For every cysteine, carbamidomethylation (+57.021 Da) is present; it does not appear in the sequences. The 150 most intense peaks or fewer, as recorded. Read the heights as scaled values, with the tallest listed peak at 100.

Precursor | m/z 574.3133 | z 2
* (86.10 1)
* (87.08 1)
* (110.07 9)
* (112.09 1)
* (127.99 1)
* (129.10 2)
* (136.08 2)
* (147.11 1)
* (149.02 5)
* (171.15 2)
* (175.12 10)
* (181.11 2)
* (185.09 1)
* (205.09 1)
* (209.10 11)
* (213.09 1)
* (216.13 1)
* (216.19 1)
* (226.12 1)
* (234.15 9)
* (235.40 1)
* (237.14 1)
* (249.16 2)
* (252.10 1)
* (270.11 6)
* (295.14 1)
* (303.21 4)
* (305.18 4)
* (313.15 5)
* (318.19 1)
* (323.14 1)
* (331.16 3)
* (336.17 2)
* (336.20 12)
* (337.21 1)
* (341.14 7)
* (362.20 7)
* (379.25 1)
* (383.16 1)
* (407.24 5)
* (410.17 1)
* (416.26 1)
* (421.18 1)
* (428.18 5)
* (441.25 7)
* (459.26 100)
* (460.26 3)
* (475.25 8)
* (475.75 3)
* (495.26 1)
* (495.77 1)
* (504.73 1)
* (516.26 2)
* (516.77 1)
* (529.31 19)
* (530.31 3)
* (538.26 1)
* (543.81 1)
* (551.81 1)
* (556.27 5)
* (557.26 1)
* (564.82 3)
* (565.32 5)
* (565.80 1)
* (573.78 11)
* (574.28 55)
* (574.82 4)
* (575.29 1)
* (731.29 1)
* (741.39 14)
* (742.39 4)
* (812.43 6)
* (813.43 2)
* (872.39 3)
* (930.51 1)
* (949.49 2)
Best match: VVHAPDPEKR
How sure: 0.99
Matched intensity: 29%; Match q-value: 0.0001; Protein match: Succinyl-CoA:3-ketoacid-coenzyme A transferase subunit A (Succinyl CoA:3-oxoacid CoA-transferase) (OXCT A) (scoA, Q0RL13); Protein positions: 261-270; Measured neutral mass: 1146.612 Da; Order not fixed by the main ion series: P5-D6, P7-E8
Ion assignments: 110.07 imm H, 112.09 imm R-NH3, 171.15 a2, 175.12 y1, 303.21 y2, 318.19 b3-H2O, 336.20 b3, 337.21 b3 isotope, 379.25 a4, 407.24 b4, 421.18 internal HAPD, 475.25 y8(2+), 475.75 y8(2+) isotope, 516.26 y9-NH3(2+), 516.77 y9-NH3(2+) isotope, 529.31 y4, 530.31 y4 isotope, 565.32 precursor-H2O(2+), 565.80 precursor-NH3(2+), 741.39 y6, 742.39 y6 isotope, 812.43 y7, 813.43 y7 isotope, 949.49 y8

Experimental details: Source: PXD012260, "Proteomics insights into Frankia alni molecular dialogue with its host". Biological source: Frankia alni ACN14a. Recorded for this sample: strain: ACN14a. The digesting enzyme was trypsin. Note that the instrument was Q Exactive.